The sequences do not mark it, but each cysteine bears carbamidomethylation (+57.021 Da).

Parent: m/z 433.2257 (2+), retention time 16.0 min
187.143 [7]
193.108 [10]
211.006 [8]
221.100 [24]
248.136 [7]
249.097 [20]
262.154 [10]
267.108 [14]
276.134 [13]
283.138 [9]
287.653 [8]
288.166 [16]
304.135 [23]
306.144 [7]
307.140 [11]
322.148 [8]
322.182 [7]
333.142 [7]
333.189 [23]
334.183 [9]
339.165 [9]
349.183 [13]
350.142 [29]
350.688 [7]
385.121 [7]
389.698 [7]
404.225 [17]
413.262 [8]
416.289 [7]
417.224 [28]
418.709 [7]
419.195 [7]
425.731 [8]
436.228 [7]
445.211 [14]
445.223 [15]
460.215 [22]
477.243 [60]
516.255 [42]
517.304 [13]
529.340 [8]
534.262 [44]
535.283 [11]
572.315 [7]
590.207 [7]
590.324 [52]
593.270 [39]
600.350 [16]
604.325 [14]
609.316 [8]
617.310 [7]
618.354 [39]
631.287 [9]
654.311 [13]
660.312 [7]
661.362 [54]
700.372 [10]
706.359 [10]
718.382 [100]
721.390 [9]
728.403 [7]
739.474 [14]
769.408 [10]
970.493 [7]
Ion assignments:
y7 718.382
y4 477.243
y6 661.362
y5 590.324
y4-NH3 460.215
b3 276.134
y3 349.183
y2 262.154
y7-H2O 700.372
a3 248.136
y6-H2O^2 322.182
y7-H2O^2 350.688
y5-H2O 572.315
Sequence: FGALQSSR 99%
Modifications: none
Chemical formula: C37H60N12O12
Cleavages seen: 6 of 7
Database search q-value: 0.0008
Measured neutral mass: 864.437 Da
Residues whose order the peaks leave open: S7-R8

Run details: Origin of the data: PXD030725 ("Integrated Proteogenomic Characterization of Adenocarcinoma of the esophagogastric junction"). The sample was sourced from Homo sapiens. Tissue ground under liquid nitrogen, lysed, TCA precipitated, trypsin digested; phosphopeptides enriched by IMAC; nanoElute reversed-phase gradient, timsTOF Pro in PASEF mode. The sample: material: esophagogastric junction tissue. Protein digestion was performed with trypsin.